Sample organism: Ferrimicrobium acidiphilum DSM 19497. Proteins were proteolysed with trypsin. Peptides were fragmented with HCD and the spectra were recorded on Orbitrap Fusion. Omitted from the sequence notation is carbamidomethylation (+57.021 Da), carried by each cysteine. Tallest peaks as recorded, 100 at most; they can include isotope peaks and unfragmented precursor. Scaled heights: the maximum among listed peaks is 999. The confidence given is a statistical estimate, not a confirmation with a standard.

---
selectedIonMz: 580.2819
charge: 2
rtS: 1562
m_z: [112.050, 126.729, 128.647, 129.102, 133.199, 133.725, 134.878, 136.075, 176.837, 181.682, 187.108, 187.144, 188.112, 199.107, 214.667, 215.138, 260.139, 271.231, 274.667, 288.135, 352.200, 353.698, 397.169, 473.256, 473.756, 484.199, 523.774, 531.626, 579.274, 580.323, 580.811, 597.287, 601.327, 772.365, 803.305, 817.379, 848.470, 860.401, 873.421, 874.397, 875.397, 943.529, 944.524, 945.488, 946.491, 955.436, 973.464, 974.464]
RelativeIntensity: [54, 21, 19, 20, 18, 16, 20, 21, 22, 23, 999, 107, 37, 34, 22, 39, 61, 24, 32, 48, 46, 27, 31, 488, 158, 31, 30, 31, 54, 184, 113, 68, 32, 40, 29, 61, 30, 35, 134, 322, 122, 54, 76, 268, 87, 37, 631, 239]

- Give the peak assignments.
  y2+ at 187.108 | b3+ at 397.169 | b4+ at 484.199 | b5+ at 597.287 | b7+ at 817.379 | b8+ at 874.397 | b9+ at 973.464 | Y immonium at 136.075 | y2+ isotope at 188.112 | b8+ isotope at 875.397 | b9+ isotope at 974.464

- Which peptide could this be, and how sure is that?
  #1 VCHSLGYGVPA	99%

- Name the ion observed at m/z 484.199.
  The m/z 484.199 peak is b4+, meaning the first 4 residues (VCHS), charge 1+.

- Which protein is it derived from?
  Uncharacterized protein (FEAC_07730, A0A0D8FWN4), residues 92 to 102.